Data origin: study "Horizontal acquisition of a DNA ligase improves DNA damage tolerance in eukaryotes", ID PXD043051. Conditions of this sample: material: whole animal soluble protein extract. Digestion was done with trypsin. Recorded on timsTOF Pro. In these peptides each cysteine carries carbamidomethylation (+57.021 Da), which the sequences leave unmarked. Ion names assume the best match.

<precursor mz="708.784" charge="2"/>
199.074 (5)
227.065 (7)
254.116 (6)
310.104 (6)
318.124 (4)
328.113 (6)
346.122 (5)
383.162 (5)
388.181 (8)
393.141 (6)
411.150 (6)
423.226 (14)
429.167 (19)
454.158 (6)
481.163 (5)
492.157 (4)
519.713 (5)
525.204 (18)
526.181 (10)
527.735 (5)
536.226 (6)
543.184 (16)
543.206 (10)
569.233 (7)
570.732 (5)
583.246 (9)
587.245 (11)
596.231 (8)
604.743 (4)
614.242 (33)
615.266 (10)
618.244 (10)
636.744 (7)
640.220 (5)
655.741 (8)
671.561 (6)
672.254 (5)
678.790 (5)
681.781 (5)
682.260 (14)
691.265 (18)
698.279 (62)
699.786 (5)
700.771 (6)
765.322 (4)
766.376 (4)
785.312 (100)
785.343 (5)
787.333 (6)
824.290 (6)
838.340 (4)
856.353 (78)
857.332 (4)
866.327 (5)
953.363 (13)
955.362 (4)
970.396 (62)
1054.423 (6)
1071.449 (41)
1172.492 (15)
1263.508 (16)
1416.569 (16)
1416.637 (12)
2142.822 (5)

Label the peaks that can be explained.
y3 = 423.23, y4 = 583.25, y5 = 698.28, y6 = 785.31, y7 = 856.35, y8 = 970.40, y9 = 1071.45, y9^2+ = 536.23, y10 = 1172.49, b3 = 346.12, y7-H2O = 838.34, y8-NH3 = 953.36, y9-NH3 = 1054.42, b2-H2O = 227.07, b3-H2O = 328.11, b4-H2O = 429.17, b5-H2O = 543.21, b6-H2O = 614.24, a3 = 318.12, prec-H2O^2+ = 699.79, prec = 1416.57, internal TTNA = 388.18

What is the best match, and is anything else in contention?
* EDTTNASDCFEK 99%

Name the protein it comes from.
Tetratricopeptide repeat protein 21A/21B fourth ARM domain-containing protein (IZO911_LOCUS29819, A0A814XZI7, Adineta steineri), residues 366 to 377; number of other genes with the same peptide: 4.

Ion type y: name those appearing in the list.
y3, y4, y5, y6, y7, y8, y9 and y10.

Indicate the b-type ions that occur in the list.
b3.

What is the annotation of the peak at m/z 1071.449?
m/z 1071.449 corresponds to y9, i.e. the last 9 residues (TNASDCFEK), charge 1+.